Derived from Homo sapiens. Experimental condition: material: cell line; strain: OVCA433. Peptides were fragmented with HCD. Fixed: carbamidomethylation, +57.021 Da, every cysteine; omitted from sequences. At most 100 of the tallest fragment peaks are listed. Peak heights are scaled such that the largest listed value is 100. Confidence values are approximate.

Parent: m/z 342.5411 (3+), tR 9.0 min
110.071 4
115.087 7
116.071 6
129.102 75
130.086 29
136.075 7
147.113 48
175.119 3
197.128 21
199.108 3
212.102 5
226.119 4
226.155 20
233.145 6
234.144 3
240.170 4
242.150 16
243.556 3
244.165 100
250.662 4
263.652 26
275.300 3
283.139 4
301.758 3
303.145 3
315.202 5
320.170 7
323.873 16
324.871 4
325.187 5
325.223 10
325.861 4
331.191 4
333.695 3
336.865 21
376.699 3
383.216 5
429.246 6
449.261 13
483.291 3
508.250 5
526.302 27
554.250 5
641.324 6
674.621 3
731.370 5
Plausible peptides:
- KKKDPNAPK - very high
Molecular formula: C45H80N14O13 | Calculated mass: 1024.6029 Da | Precursor mass error: -1.4 ppm | Backbone bonds with an ion: 8 of 8 | Observed mass: 1024.601 Da | Stretches of unproven order: none
Fragment assignments:
- 129.102: b2(2+)
- 130.086: y1-17
- 147.113: y1
- 212.102: PN internal
- 226.155: y2-18
- 240.170: b2-17
- 242.150: b4-17(2+)
- 244.165: y2
- 250.662: b4(2+)
- 263.652: y5(2+)
- 283.139: PNA internal
- 315.202: y3
- 336.865: prec-17(3+)
- 376.699: y7-17(2+)
- 383.216: b7-17(2+)
- 429.246: y4
- 449.261: y8(2+)
- 483.291: b4-17
- 526.302: y5
- 641.324: y6